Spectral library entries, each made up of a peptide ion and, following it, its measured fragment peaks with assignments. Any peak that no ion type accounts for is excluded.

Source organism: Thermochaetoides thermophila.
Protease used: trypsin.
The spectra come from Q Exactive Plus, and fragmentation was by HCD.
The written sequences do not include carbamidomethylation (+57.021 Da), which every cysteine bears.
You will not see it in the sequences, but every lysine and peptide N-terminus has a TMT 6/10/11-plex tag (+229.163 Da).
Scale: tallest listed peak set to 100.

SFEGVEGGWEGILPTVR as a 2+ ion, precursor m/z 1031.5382
120.080	27 = immonium F
159.091	16 = immonium W
175.118	36 = y1
230.169	100 = tag ion
317.202	17 = b1
436.274	9 = a2
464.270	13 = b2
472.287	18 = y4
585.373	8 = y5
593.312	19 = b3
650.338	12 = b4
721.410	13 = a5
749.403	22 = b5
755.479	29 = y7
878.446	12 = b6
935.475	10 = b7
992.492	16 = b8
1022.533	16 = precursor-H2O²⁺
1023.017	20 = precursor-NH3²⁺
1184.640	23 = y11
1307.601	9 = b10
1313.692	13 = y12
1364.635	8 = b11
1469.768	17 = y14
Confidence: near certain, 99%

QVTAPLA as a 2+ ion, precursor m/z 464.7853
183.149	17 = internal-PL-CO
203.139	4 = y2
211.144	11 = internal-PL
230.170	6 = tag ion
300.191	11 = y3
330.233	2 = a1
358.228	12 = b1
429.301	2 = a2
457.296	11 = b2
530.350	2 = a3
540.333	16 = b3-H2O
558.343	37 = b3
601.386	10 = a4
611.370	14 = b4-H2O
629.380	100 = b4
811.522	1 = a6
839.517	2 = b6
Confidence: near certain, 99%